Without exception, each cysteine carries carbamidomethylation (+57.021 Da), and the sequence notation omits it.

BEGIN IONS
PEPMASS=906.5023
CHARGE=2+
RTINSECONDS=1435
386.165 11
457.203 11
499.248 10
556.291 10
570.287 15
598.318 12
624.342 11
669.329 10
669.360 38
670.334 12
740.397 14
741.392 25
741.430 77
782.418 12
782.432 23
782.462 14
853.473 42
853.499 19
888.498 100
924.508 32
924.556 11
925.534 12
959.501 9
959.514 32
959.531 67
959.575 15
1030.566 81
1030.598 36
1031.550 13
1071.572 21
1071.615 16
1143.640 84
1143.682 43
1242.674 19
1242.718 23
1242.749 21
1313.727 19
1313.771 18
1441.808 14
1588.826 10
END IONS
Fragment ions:
741.430: y7
888.498: y8
959.531: y9
1030.566: y10
1143.640: y11
1242.718: y12
1313.771: y13
1441.808: y14
499.248: b5
570.287: b6
669.360: b7
782.432: b8
853.473: b9
924.508: b10
1071.572: b11
386.165: int AGEQ
Suggested sequence: LAGEQAVLAAFPEAAVVR
P(correct): 90%
Mods: none
Formula: C82H134N22O24
Theoretical neutral mass: 1810.9941 Da
Error: -2.3 ppm
Intensity explained: 62%
Cleavages seen: 8 of 17
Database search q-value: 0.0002
Observed mass: 1810.990 Da

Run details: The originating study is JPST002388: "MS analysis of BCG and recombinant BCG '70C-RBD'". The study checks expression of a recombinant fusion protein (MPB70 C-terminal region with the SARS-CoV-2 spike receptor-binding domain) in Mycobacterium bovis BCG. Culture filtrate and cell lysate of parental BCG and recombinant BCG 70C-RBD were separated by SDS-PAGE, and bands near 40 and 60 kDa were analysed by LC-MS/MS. Enzymatic digestion was performed using trypsin. Data were collected on TripleTOF 5600.